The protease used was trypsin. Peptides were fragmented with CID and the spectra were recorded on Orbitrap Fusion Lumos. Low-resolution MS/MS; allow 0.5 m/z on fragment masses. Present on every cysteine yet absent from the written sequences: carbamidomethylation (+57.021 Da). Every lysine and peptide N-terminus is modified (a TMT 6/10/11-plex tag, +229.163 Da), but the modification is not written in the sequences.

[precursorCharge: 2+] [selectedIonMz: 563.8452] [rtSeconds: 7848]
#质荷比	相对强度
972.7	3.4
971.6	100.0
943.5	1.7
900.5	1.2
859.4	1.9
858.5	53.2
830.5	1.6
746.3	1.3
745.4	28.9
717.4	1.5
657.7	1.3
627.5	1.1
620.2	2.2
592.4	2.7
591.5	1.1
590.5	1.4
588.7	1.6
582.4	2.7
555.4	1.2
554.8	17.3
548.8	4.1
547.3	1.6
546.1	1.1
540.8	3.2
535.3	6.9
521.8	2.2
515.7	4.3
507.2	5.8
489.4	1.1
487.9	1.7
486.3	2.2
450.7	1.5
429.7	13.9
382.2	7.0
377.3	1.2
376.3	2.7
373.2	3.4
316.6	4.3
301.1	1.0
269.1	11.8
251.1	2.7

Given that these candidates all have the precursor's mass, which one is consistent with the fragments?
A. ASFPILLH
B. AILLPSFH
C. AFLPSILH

A

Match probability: 0.99
Explained peaks:
b7	971.6
b6	858.5
b5	745.4
prec-H2O 2+	554.8
y2	269.1
y3	382.2
b3	535.3
a3	507.2
b7 13C	972.7
y2-H2O	251.1
y5	592.4
b6 13C	859.4
b5 13C	746.3